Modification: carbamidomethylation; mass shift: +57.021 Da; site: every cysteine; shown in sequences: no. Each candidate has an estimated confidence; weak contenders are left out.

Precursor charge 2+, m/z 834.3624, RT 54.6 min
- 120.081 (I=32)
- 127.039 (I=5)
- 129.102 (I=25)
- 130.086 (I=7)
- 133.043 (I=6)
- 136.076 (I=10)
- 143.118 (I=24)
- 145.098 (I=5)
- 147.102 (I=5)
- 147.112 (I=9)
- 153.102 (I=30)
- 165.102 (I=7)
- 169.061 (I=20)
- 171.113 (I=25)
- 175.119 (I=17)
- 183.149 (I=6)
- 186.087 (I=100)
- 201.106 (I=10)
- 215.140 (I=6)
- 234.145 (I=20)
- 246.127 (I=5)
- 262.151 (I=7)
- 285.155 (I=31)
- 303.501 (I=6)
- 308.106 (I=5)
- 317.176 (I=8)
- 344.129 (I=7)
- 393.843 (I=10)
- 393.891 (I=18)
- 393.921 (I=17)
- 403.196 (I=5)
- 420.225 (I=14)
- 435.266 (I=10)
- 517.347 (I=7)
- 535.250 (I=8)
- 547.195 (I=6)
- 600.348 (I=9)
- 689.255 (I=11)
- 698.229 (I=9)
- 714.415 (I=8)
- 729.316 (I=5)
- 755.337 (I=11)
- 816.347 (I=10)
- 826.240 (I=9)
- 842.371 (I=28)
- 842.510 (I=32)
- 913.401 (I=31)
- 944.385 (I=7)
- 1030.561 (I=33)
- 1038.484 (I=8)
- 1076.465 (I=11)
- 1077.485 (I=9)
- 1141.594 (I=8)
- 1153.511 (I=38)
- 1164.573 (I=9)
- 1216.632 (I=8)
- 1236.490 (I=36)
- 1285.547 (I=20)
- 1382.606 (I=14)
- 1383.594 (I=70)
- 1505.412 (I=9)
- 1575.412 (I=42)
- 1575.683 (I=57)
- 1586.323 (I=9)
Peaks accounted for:
- imm. F, 120.081
- y1-H2O, 129.102
- y1-NH3, 130.086
- imm. C(cam), 133.043
- imm. Y, 136.076
- y1, 147.112
- b2-NH3, 169.061
- b2, 186.087
- y2, 234.145
- b3, 285.155
- FC internal, 308.106
- y3-NH3, 403.196
- y3, 420.225
- y4, 535.250
- y6, 755.337
- y7, 842.371
- b8, 913.401
- y9, 1076.465
- y10, 1236.490
Top hit: GQVFCYASGYDWSK, probability 99%
Molecular formula: C76H102N18O23S | Calculated mass: 1666.7086 Da | Organism: Schistosoma mansoni

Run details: Sample source (organism): Schistosoma mansoni. The sample: material: esophageal fragment; time: adult, 45 days after mouse infection. The protease here was trypsin.